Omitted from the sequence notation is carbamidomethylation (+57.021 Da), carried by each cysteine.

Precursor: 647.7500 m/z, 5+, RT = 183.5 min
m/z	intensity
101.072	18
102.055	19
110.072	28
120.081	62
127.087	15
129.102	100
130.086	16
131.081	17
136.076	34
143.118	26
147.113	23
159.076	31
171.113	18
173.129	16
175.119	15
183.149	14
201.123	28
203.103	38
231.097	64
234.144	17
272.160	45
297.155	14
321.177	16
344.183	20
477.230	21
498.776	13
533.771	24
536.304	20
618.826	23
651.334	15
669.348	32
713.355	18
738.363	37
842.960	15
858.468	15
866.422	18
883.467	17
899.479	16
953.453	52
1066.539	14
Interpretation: TELADKVTKLQVELDNVTGLLSQSDSKSSK as its M+1 isotope
Conf.: 90%
Next best: -
Molecular formula: C137H237N37O52
Intensity explained: 75%
Protein: Myosin-9 (MYH9, P35579)
Location: 1269-1298
Taxon: Homo sapiens
Measured neutral mass: 3233.714 Da (M+1 peak)
Stretches of unproven order: T1-E2, A4-N16, G19-L20, S26-K27
Fragment matches: 129.102 -> y1-H2O, 231.097 -> b2, 953.453 -> y9, 272.160 -> TGL internal, 203.103 -> a2, 738.363 -> y7, 669.348 -> y13++, 159.076 -> TG internal, 201.123 -> VT internal, 143.118 -> GL-CO internal, 533.771 -> y10++, 147.113 -> y1, 618.826 -> y12++, 477.230 -> y9++, 536.304 -> y5, 344.183 -> b3, 102.055 -> immonium E, 171.113 -> GL internal, 101.072 -> immonium Q, 866.422 -> y8, 131.081 -> TG-CO internal, 234.144 -> y2, 173.129 -> VT-CO internal, 899.479 -> b16++, 321.177 -> y3, 130.086 -> y1-NH3, 651.334 -> y6, 1066.539 -> y10

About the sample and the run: The sample was taken from Homo sapiens. The study maps proteome changes in primary human peripheral blood mononuclear cells upon inflammatory stimulation and the counter-regulation by dexamethasone. This dataset holds the nuclear protein fraction of inflammation-stimulated cells from three donors, each split into four parts measured in duplicate. The sample: material: peripheral blood mononuclear cells; treatment: inflammatory stimulation; extract: nuclear proteins; method: Q Exactive LC-MS/MS. Protease for the digest: trypsin. MS/MS fragmentation: HCD.